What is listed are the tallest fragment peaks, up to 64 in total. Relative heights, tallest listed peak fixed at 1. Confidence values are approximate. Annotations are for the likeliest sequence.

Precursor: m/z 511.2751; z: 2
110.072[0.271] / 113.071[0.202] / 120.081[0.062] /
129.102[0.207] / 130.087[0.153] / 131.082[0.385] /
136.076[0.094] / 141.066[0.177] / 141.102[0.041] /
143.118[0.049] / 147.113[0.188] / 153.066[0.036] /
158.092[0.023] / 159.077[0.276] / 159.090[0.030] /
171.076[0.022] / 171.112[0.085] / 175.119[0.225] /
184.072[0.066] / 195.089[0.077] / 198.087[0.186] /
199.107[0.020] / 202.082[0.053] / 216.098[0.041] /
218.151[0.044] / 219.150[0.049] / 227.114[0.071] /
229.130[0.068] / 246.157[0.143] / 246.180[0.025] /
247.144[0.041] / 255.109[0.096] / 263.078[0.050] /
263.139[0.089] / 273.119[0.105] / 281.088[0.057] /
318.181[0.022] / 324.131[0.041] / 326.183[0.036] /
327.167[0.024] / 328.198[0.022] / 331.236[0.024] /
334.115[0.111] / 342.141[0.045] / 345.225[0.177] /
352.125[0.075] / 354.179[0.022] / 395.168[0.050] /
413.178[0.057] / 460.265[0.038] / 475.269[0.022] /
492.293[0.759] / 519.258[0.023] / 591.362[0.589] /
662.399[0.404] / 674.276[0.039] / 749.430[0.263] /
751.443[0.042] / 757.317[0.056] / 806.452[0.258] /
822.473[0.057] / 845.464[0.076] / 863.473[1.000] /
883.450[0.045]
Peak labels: imm F (120.081), a_2 (131.082), b_2-H2O (141.066), internal AV-CO (143.118), y_1-NH3 (158.092), b_2 (159.077), internal AV (171.112), y_1 (175.119), internal GGS-H2O (184.072), b_3-H2O (198.087), internal GGS (202.082), b_3 (216.098), internal VF-CO (219.150), y_2-NH3 (229.130), y_2 (246.157), internal VF (247.144), b_4-H2O (255.109), b_4 (273.119), internal AVF (318.181), y_3-NH3 (328.198), b_5-H2O (342.141), y_3 (345.225), b_6-H2O (413.178), y_4-NH3 (475.269), y_4 (492.293), y_5 (591.362), y_6 (662.399), y_7 (749.430), y_8 (806.452), y_9-H2O (845.464), y_9 (863.473)
What it could be: {"GTGGSAVFVAR": "99%"}
Calculated mass: 1020.5352 Da; Error: +0.4 ppm; Cleavages seen: 9 of 10; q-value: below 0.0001; Measured neutral mass: 1020.536 Da; Stretches of unproven order: G1-T2

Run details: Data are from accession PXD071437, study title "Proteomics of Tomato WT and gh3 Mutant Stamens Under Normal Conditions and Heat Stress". This sample is of Solanum lycopersicum origin. The protease used was trypsin. For these measurements the instrument was Q Exactive.